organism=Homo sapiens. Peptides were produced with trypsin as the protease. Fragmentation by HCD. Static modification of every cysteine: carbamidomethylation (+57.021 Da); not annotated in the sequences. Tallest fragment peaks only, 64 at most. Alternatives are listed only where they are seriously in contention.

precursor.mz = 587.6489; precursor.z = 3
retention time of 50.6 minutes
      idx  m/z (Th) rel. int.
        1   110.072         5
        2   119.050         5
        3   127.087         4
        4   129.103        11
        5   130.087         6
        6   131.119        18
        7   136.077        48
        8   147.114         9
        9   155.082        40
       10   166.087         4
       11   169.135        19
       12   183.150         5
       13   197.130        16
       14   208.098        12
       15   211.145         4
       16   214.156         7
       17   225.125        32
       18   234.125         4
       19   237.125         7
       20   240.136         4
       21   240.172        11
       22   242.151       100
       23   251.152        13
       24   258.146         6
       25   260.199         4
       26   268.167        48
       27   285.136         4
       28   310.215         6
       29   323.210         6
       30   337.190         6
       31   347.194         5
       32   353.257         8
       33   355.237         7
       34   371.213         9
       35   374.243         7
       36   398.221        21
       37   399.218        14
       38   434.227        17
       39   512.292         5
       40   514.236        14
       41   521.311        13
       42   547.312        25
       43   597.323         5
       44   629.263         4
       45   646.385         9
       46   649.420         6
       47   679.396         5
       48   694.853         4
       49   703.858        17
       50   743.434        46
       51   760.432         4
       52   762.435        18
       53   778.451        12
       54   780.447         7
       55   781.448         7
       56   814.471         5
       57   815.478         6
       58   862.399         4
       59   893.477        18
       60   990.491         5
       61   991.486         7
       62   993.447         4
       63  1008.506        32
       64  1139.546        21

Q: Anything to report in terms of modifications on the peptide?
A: Yes. Modification list: deamidation on N8.

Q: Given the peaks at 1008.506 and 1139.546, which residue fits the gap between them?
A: The spacing comes out at 131.040. That corresponds to methionine (M), residue mass 131.040.

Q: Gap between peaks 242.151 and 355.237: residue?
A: The gap equals 113.086 and corresponds to leucine or isoleucine (L/I), which has a residue mass of 113.084.

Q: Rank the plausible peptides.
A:
- IQIPGIMN[+0.9840]DEKFNLK [0.99]

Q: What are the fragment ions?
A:
y1-H2O 129.103
y1-NH3 130.087
y1 147.114
a2 214.156
b2-NH3 225.125
b2 242.151
y2 260.199
int IPG 268.167
b3 355.237
y3 374.243
int PGIMN[+0.9840] 514.236
y4 521.311
int PGIMN[+0.9840]D 629.263
y12-H2O(2+) 694.853
y12(2+) 703.858
y6-H2O 760.432
y6 778.451
y7 893.477
y8-H2O 990.491
y8-NH3 991.486
y8 1008.506
y9 1139.546

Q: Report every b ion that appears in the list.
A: b2 and b3.

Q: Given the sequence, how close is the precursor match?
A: By calculation the m/z is 587.6466, which means an error of +4.0 ppm.